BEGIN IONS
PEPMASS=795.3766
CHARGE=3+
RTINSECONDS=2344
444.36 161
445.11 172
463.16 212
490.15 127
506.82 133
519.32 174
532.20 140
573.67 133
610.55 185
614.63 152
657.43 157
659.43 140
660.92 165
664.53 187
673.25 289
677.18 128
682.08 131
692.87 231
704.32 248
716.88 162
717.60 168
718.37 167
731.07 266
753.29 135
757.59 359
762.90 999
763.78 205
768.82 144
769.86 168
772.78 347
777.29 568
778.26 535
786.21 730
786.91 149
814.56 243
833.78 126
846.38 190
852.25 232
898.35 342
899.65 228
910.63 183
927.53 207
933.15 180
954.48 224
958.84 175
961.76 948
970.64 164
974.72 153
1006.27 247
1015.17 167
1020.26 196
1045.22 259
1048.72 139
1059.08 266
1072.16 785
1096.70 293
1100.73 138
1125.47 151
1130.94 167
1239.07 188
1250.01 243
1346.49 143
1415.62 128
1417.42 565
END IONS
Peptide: NHPC(cam)VIMWSLGNEAGPGQNFR (0.90)
PTMs: carbamidomethylation on C4
Mass error: +5.4 ppm
Share of listed intensity explained: 13%
Protein's organism: Akkermansia muciniphila
Peak annotations: 573.67 is y11 2+; 704.32 is b6-NH3; 757.59 is y20 3+; 769.86 is b13 2+; 833.78 is b15 2+; 846.38 is y8; 852.25 is b7; 1096.70 is b20-H2O 2+; 1125.47 is b9; 1346.49 is y13

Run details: Taxon: Akkermansia muciniphila ATCC BAA-835. Protease used: trypsin. Acquisition details: instrument LTQ Orbitrap, fragmentation CID. Fragment masses are of low resolution, good to about 0.5 m/z.